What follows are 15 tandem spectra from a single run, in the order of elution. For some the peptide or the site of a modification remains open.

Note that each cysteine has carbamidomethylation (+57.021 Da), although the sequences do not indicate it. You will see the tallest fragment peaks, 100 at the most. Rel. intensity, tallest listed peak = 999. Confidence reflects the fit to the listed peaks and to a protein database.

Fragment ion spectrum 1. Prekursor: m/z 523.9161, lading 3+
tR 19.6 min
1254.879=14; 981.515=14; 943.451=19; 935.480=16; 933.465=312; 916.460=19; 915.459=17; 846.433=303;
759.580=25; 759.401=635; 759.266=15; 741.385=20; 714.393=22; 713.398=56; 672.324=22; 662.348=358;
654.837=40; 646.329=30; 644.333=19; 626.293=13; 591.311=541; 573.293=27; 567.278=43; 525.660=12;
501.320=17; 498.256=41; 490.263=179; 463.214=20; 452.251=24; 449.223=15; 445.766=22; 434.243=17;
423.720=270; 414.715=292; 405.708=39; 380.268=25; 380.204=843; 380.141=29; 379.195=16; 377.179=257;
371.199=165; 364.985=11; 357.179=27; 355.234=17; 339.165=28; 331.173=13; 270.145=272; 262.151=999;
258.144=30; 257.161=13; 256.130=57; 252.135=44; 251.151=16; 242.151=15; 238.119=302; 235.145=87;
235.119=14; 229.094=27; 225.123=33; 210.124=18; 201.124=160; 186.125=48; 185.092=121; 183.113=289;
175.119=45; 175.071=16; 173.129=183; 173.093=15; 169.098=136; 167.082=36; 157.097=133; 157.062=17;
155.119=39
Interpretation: unidentified

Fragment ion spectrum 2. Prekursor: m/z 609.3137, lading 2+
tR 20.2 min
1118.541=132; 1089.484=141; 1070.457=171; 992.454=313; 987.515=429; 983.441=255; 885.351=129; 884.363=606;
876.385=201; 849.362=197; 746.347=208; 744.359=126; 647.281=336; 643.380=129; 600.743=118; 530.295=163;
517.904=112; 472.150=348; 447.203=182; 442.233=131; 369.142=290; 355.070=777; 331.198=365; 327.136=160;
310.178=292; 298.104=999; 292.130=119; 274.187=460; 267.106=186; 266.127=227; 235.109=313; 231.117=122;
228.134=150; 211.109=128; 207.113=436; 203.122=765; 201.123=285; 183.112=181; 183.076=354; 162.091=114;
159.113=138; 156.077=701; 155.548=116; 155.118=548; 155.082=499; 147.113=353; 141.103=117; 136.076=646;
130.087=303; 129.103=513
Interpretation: VMGDTALAQPSK
Probability: 0.95
Molecular formula: C51H88N14O18S; Order not fixed by the main ion series: V1-M2, G3-A6, A8-Q9, P10-S11
Peak annotations: 203.122 is a2, 129.103 is y1-H2O, 987.515 is y10, 331.198 is y3, 147.113 is y1, 130.087 is y1-NH3, 530.295 is y5, 442.233 is y4-NH3, 643.380 is y6, 231.117 is b2

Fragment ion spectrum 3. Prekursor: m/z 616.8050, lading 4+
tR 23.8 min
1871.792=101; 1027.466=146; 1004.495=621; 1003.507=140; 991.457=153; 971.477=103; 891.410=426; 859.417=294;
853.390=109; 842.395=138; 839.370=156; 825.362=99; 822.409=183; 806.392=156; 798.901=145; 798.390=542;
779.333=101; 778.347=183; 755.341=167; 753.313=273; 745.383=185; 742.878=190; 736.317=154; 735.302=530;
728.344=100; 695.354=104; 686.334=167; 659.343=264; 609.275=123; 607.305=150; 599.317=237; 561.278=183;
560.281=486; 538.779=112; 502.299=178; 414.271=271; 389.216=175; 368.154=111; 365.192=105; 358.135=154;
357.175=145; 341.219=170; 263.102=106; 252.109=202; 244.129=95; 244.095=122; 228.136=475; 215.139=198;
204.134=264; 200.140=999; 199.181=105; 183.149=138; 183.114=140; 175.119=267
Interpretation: no confident match

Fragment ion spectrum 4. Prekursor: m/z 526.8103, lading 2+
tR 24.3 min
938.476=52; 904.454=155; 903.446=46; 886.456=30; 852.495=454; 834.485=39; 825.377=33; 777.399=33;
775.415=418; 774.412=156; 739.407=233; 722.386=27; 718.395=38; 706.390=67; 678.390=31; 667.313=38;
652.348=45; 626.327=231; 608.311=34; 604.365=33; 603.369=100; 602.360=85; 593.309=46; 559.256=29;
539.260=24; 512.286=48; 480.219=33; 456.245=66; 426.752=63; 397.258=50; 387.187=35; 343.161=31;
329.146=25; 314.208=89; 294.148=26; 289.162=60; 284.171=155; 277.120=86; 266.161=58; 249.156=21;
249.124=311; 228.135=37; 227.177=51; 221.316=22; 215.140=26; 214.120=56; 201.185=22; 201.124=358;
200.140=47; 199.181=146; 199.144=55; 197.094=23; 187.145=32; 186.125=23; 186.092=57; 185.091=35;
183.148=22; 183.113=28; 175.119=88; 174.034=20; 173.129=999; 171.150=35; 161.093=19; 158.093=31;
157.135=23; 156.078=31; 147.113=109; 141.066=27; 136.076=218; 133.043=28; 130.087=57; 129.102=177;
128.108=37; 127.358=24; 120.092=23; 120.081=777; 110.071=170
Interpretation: unidentified

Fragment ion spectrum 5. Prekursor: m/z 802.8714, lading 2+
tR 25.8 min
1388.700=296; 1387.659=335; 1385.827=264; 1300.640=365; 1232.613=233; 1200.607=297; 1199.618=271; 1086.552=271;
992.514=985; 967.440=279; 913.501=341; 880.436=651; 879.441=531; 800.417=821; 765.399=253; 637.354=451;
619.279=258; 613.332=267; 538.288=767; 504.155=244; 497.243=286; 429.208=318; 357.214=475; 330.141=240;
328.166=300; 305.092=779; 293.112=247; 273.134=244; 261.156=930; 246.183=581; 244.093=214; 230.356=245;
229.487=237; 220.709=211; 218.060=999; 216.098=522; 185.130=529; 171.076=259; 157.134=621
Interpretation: not identified

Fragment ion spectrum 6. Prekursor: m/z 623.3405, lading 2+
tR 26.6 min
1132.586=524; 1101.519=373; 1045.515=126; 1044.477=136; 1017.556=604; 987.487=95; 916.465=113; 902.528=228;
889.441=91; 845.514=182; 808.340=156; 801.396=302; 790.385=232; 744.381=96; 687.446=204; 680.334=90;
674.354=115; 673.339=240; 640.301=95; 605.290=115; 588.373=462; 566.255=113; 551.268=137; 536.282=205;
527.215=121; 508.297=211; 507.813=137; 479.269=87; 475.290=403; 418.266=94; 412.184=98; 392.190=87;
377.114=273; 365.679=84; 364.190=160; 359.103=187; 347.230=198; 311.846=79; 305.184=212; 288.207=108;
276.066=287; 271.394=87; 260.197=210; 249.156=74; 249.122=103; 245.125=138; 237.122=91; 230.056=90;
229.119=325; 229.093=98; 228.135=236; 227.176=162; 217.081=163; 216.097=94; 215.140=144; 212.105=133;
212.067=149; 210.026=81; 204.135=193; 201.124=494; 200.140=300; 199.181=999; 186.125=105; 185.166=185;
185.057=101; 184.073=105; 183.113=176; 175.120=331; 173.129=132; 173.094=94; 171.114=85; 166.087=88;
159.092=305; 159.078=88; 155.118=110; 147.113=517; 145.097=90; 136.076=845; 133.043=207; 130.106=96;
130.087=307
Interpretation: no peptide assigned

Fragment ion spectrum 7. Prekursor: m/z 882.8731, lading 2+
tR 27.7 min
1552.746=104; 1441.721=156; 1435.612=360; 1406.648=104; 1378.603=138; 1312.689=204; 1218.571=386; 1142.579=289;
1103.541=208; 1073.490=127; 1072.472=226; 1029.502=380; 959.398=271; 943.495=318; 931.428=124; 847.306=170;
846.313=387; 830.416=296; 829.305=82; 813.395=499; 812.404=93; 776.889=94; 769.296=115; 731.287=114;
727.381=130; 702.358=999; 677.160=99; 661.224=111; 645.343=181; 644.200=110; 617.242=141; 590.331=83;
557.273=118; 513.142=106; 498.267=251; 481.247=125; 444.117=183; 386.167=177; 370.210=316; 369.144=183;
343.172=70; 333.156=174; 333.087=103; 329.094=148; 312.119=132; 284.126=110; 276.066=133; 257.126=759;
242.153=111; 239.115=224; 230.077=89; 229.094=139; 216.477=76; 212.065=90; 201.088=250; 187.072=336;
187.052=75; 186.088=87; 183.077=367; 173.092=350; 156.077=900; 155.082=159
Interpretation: no confident match
Seems to contain ions of: KDDEENDLINNEGEDNIQEGIISSQHNDTIK, 4+, precursor 882.41. Ions: 617.242 is b5, 731.287 is b6, 846.313 is b7, 959.398 is b8, 1029.502 is y9, 1072.472 is b9, 1142.579 is y10, 1312.689 is y12, 1441.721 is y13

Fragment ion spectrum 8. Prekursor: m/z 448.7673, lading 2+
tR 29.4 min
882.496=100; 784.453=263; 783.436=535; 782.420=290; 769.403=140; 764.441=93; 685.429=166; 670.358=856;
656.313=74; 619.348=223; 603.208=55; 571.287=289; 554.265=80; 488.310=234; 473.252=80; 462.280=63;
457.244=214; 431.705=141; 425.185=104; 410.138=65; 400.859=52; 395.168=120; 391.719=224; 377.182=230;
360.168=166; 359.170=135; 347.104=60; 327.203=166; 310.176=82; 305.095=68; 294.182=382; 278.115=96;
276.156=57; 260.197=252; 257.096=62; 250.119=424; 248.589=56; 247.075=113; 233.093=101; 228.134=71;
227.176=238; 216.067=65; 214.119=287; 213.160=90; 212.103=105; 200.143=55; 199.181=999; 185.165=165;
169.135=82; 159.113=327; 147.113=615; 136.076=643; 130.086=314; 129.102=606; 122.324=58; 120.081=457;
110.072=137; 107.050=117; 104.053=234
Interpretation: ILVNYFK
Probability: 0.98
Molecular formula: C45H69N9O10; Order not fixed by the main ion series: none
Peak annotations: 199.181 is a2, 670.358 is y5, 136.076 is Y immonium, 147.113 is y1, 129.102 is y1-H2O, 783.436 is y6, 120.081 is F immonium, 250.119 is int(NY-CO), 294.182 is y2, 130.086 is y1-NH3, 571.287 is y4, 214.119 is int(VN), 227.176 is b2, 377.182 is int(VNY), 457.244 is y3, 327.203 is int(LVN), 185.165 is int(LV-CO), 425.185 is int(NYF), 278.115 is int(NY), 213.160 is int(LV), 554.265 is y4-NH3

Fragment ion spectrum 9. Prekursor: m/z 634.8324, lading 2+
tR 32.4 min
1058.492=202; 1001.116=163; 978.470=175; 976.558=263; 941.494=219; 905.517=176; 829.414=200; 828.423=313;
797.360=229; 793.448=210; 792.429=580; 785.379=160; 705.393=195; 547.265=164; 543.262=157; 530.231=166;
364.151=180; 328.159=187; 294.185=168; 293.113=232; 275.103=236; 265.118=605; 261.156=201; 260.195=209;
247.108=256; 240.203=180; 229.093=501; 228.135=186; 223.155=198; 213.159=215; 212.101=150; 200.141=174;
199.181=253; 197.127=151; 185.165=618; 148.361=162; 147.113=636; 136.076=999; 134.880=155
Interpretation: EYALSMTNLVK
Probability: 0.85
Alternative assignments: anything else 0.15
Molecular formula: C56H93N13O18S; Order not fixed by the main ion series: E1-Y2, M6-V10
Peak annotations: 136.076 is Y immonium, 147.113 is y1, 265.118 is a2, 792.429 is y7, 976.558 is y9, 275.103 is b2-H2O, 293.113 is b2, 705.393 is y6, 364.151 is b3, 905.517 is y8

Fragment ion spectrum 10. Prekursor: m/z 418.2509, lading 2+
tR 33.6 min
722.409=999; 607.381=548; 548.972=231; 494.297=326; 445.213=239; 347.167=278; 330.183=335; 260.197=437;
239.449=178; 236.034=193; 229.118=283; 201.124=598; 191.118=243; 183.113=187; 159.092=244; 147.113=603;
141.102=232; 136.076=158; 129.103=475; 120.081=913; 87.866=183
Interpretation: IDISFLK
Probability: 0.90
Molecular formula: C40H66N8O11; Order not fixed by the main ion series: S4-F5
Peak annotations: 722.409 is y6, 120.081 is F immonium, 147.113 is y1, 201.124 is a2, 607.381 is y5, 129.103 is y1-H2O, 260.197 is y2, 494.297 is y4, 229.118 is b2

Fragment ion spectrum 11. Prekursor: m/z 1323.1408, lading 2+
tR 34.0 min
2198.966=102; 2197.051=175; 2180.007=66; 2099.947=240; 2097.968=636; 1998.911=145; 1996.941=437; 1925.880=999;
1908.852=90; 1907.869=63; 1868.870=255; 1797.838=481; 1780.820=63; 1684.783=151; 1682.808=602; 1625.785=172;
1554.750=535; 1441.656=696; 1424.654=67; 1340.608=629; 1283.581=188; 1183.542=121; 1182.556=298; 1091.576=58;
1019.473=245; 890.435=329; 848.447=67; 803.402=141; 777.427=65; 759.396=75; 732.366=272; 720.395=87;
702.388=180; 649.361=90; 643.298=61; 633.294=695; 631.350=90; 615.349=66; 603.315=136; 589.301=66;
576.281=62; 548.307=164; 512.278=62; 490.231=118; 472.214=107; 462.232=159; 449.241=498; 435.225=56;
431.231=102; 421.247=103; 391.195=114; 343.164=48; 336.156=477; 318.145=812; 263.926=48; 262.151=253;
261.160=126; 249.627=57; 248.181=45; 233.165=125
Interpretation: no confident match

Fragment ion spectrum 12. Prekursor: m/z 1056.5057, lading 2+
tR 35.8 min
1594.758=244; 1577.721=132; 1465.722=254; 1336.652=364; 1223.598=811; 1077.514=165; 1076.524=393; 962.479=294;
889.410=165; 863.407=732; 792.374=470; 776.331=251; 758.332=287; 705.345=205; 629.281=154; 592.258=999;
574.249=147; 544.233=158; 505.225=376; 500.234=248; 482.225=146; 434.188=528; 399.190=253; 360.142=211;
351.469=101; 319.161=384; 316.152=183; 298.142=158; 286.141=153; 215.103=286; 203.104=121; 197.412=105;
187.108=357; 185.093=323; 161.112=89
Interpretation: DVTTTEEIFNVASISANGDK isolated at M+1
Probability: 0.80
Alternative assignments: anything else 0.20
Peak annotations: 319.161 is y3, 187.108 is a2, 215.103 is b2, 399.190 is b4-H2O, 776.331 is b7, 500.234 is b5-H2O, 360.142 is int(TEE), 316.152 is b3, 889.410 is b8, 298.142 is b3-H2O, 629.281 is b6-H2O, 574.249 is y6-NH3

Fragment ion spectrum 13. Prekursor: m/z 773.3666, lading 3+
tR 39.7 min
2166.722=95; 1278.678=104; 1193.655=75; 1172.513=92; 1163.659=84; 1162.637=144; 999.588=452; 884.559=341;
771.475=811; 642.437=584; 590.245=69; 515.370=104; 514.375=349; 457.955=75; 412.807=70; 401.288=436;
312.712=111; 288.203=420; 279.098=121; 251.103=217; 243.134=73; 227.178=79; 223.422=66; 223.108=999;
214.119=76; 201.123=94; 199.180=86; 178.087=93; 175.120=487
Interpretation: no reliable match

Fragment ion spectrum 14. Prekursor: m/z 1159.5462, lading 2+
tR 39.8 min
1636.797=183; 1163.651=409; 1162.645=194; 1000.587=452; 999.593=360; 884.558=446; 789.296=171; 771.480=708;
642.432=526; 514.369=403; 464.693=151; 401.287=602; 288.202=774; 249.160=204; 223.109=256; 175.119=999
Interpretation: no peptide assigned

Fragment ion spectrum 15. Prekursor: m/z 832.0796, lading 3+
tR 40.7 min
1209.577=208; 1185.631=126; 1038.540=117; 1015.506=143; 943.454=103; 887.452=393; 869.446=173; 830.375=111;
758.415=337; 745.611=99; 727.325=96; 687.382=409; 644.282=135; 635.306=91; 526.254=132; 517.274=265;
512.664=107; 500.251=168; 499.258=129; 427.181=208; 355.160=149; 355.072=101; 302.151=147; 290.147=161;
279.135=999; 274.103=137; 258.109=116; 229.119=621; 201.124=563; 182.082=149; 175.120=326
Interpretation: unidentified

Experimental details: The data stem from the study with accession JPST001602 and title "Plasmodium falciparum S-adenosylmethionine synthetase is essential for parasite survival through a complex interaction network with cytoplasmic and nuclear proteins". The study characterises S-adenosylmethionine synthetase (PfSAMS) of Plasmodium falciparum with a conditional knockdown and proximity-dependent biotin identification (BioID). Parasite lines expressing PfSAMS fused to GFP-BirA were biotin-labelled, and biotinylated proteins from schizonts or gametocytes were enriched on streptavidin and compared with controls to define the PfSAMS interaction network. Proteolytic enzyme: trypsin. Fragmented using HCD.